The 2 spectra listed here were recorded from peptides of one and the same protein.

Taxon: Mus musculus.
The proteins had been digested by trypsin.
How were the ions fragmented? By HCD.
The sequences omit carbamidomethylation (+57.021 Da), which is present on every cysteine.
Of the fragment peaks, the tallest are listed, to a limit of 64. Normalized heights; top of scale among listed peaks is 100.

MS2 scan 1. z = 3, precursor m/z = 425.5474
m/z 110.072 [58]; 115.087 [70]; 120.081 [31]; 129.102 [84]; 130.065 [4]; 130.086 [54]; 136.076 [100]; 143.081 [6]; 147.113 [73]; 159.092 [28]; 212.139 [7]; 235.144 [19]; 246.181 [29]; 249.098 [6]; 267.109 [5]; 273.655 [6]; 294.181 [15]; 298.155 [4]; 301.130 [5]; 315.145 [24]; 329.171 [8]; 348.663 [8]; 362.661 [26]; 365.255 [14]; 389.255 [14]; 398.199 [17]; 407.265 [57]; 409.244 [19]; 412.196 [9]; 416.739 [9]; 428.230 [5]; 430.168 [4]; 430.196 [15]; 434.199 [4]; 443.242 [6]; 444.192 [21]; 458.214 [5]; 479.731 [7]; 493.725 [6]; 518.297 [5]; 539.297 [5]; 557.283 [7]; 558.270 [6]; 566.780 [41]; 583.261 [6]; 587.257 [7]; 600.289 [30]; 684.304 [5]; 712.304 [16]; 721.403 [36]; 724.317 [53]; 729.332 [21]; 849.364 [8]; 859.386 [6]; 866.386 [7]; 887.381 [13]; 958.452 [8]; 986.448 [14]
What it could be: {"[Carbamyl]-VWRDEHYVK": "probable, 90%"}
Annotated peaks:
110.072  immonium H
115.087  a1
129.102  y1-18
130.086  y1-17
136.076  immonium Y
143.081  b1
147.113  y1
159.092  immonium W
246.181  y2
249.098  int EH-18
267.109  int EH
273.655  y4(2+)
301.130  int HY
329.171  y5-18(2+)
409.244  y3
458.214  int WRD
558.270  y8-17(2+)
566.780  y8(2+)
583.261  b4-17
587.257  int WRDE
600.289  b4
712.304  b5-17
729.332  b5
849.364  b6-17
866.386  b6

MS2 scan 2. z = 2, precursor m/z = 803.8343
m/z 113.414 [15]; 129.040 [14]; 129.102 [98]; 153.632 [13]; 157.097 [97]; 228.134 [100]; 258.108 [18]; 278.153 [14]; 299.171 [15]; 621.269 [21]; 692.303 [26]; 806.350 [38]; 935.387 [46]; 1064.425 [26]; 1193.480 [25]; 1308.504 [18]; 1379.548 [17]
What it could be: {"[Carbamyl]-LAADEEENADNNMK": "probable, 85%"}
Annotated peaks:
129.102  a1
157.097  b1
228.134  b2
258.108  int AAD
278.153  y2
299.171  b3
621.269  y5
692.303  y6
806.350  y7
935.387  y8
1064.425  y9
1193.480  y10
1308.504  y11
1379.548  y12

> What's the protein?
Transferrin receptor protein 1 (Tfrc, Q62351).

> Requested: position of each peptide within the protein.
LAADEEENADNNMK (40-53), VWRDEHYVK (183-191).

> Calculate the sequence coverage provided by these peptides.
Residues covered: 23; residues in the protein: 763; coverage: 3%.